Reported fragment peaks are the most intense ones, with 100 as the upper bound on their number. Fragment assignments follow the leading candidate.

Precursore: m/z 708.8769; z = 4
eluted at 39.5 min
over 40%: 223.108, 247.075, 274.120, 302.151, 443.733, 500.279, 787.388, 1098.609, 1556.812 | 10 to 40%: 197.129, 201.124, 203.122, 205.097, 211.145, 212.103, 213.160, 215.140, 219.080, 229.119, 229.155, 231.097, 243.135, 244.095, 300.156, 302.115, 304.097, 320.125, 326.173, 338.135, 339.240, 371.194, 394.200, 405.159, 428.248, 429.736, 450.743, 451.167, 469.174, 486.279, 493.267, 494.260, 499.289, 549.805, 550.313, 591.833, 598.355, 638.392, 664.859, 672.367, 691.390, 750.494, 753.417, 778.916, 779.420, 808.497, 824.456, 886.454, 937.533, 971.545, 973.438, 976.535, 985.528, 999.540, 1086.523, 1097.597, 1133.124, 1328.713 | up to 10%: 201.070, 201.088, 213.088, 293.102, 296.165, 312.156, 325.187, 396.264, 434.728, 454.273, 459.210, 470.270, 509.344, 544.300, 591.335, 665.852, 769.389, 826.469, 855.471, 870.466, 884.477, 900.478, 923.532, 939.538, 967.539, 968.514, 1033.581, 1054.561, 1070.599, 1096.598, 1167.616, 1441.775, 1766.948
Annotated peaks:
ion	m/z
y2	223.108
y3	338.135
y4	469.174
b5	544.300
b7	672.367
b8	787.388
b8++	394.200
b9	886.454
b9++	443.733
b10	999.540
b10++	500.279
b11	1098.609
b11++	549.805
b13	1328.713
b13++	664.859
b14	1441.775
b15	1556.812
b15++	778.916
b17	1766.948
b19++	976.535
b21++	1097.597
b22++	1133.124
y2-H2O	205.097
y3-H2O	320.125
y4-H2O	451.167
b8-H2O	769.389
b9-H2O++	434.728
b12-H2O++	591.335
b19-H2O++	967.539
a10	971.545
internal GAD	244.095
internal GLE	300.156
internal AVM	302.151
internal MDG	304.097
internal IDP	326.173
internal PLK	339.240
internal GLEA	371.194
internal KGLE	428.248
internal TEID	459.210
internal PLKGL	509.344
internal PLKGLE	638.392
b12-H2O++ isotope	591.833
b15++ isotope	779.420
Candidate: RAKGMGADVIVTEIDPLKGLEAVMDGF
Match probability: 0.90
Other possibilities: -
Chemical formula: C124H206N32O39S2
Precursor mass error: +7.9 ppm
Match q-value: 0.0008
Protein: Adenosylhomocysteinase (ahcY, A0A0K2G8F8)
Location: 225-251
Species: Nitrospira moscoviensis
Observed mass: 2831.478 Da
Specificity: one end was not made by the enzyme
Order taken from the database: R1-M5, G6-A7, T12-E13, P16-L17, K18-G19, L20-E21, G26-F27

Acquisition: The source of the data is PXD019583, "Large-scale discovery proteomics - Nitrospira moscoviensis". Taxon: Nitrospira moscoviensis. Conditions of this sample: strain: M-1; genome: NZ_CP011801.1; material: cells; medium: NOB mineral salts medium with nitrite; setting: membrane bioreactor, steady state; extract: membrane protein fraction (DDM solubilised). The enzyme used for digestion was chymotrypsin. The instrument was Q Exactive.